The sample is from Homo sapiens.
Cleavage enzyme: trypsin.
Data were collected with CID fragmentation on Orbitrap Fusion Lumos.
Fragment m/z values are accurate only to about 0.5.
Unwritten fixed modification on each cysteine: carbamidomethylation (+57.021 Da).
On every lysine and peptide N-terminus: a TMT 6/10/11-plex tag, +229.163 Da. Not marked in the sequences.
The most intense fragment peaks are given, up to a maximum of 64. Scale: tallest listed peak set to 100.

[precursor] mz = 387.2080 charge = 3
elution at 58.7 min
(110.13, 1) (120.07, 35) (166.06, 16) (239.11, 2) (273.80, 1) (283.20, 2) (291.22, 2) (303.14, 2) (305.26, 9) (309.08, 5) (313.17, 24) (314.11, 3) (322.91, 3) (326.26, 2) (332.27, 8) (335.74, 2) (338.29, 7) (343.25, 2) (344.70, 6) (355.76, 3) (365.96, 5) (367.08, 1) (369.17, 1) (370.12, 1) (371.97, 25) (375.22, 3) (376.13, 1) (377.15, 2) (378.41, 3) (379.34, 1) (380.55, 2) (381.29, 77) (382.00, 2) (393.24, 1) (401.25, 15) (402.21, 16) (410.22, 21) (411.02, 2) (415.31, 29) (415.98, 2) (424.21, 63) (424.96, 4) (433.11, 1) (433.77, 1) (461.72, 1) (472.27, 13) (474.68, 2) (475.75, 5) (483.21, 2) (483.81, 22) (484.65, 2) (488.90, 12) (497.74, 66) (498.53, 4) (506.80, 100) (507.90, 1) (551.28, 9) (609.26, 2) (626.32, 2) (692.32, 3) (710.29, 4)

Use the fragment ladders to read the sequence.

Precursor (3+) at m/z 387.2080: neutral mass 1158.602 Da.

y ions: C-terminus first, starting mass water plus a proton (19.018):
y1 166.06: +147.04 = F
y2 313.17: +147.11 = F
y4 551.28: +238.11 = a gap that fits H + T (order open)
Between the last y ion and the whole peptide (MH+): 608.33 = an unresolved gap

Stepping through the b ions from the N-terminus, beginning from a proton (1.007):
b1 343.25: +342.24 = L/I with the terminal +229.16
b2 472.27: +129.02 = E
b3 609.26: +136.99 = H
b4 710.29: +101.03 = T
The whole peptide (MH+ - H2O) lies 431.31 above the last b ion, matching an unresolved gap

Given the precursor mass, the b ion at 710.29 and the y ion at 313.17 break bonds that are 137.16 apart: H

LEHTHFF, calculated mass 1158.602 Da, is the peptide that was matched. Caveat: nothing in these steps tells L from I.

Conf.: confident, 99%
Fragment matches: 120.07 [F immonium]; 166.06 [y1]; 305.26 [b3++]; 313.17 [y2]; 332.27 [b6+++]; 343.25 [b1]; 344.70 [y5++]; 355.76 [b4++]; 381.29 [prec-H2O+++]; 415.31 [b5-H2O++]; 424.21 [b5++]; 472.27 [b2]; 488.90 [b6-H2O++]; 497.74 [b6++]; 551.28 [y4]; 609.26 [b3]; 710.29 [b4]